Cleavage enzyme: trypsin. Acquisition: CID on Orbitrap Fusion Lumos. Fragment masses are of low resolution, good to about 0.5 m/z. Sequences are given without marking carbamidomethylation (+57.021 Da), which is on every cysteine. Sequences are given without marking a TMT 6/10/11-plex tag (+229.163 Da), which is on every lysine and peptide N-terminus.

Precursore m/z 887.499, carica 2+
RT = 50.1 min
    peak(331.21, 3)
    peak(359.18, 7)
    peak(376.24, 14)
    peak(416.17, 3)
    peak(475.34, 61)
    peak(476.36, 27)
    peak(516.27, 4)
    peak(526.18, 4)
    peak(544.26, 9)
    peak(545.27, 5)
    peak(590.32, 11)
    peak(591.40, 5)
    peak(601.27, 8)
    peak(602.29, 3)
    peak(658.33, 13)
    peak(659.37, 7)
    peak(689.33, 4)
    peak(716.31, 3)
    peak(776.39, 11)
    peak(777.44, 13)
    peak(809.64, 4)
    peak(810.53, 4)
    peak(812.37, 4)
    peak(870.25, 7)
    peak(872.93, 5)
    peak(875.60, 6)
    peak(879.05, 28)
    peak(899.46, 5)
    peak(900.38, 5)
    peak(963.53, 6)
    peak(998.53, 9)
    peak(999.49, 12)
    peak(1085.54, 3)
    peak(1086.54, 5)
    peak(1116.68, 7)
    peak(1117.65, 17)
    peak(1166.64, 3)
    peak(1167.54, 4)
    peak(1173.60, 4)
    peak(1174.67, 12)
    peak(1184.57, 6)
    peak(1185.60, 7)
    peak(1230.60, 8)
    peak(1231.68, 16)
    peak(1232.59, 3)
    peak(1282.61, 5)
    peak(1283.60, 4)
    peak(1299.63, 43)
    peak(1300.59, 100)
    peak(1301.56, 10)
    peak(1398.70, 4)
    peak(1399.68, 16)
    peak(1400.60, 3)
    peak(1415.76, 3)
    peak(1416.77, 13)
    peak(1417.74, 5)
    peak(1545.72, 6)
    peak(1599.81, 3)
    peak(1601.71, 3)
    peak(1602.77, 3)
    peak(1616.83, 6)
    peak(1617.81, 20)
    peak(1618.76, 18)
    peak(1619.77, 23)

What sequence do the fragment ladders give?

Precursor: m/z 887.499; charge: 2+; neutral mass: 1772.983 Da.

From a start of water plus a proton (19.018), the y ions read from the C-terminal end:
y1 376.24: +357.22 = K(+229.16)
y2 475.34: +99.10 = V
y3 590.32: +114.98 = D
y4 689.33: +99.01 = V
y5 776.39: +87.06 = S
y6 875.60: +99.21 = V
y? 1116.68: +241.08 = a gap (could be L/I + Q, in either order)
y? 1173.60: +56.92 = G
y? 1230.60: +57.00 = G
y? 1415.76: +185.16 = a gap (could be A + N, or G + Q, in either order)
What is left from the last y ion to MH+: 358.23 = E with the terminal +229.16

b ladder as read from the N-terminus, with a proton (1.007) as the base:
b? 416.17: +415.16 = a gap (could be W, or A + D, or E + G, or S + V, after taking off the terminal +229.16, in either order)
b? 544.26: +128.09 = Q
b? 601.27: +57.01 = G
b? 658.33: +57.06 = G
b? 812.37: +154.04 = a gap (could be G + P, in either order)
b? 899.46: +87.09 = S
b? 998.53: +99.07 = V
b? 1085.54: +87.01 = S
b? 1184.57: +99.03 = V
b? 1299.63: +115.06 = D
Subtracting water and the last b ion from MH+: 456.35 = a gap (could be K(+229.16) + V, in either order)

b 416.17 plus y 1415.76 differs from the neutral mass plus two protons by 56.93 = G

Reading, N- to C-terminus: EGQGG[154.04]SVSVDVK (unresolved stretches are given as masses).

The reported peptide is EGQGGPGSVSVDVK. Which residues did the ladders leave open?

154.04 = PG (calculated 154.074)
Its calculated mass is 1772.967 Da, and the precursor gives 1772.983.

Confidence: 99%
Fragment annotation: 331.21 [a1+], 376.24 [y1+], 416.17 [b2+], 475.34 [y2+], 516.27 [a3+], 526.18 [b3-H2O+], 544.26 [b3+], 590.32 [y3+], 591.40 [y3+ M+1], 601.27 [b4+], 602.29 [b4+ M+1], 658.33 [b5+], 659.37 [b5+ M+1], 689.33 [y4+], 776.39 [y5+], 812.37 [b7+], 875.60 [y6+], 899.46 [b8+], 998.53 [b9+], 1085.54 [b10+], 1116.68 [y9+], 1166.64 [b11-H2O+], 1167.54 [b11-NH3+], 1173.60 [y10+], 1184.57 [b11+], 1230.60 [y11+], 1282.61 [b12-NH3+], 1283.60 [b12-NH3+ M+1], 1299.63 [b12+], 1415.76 [y13+]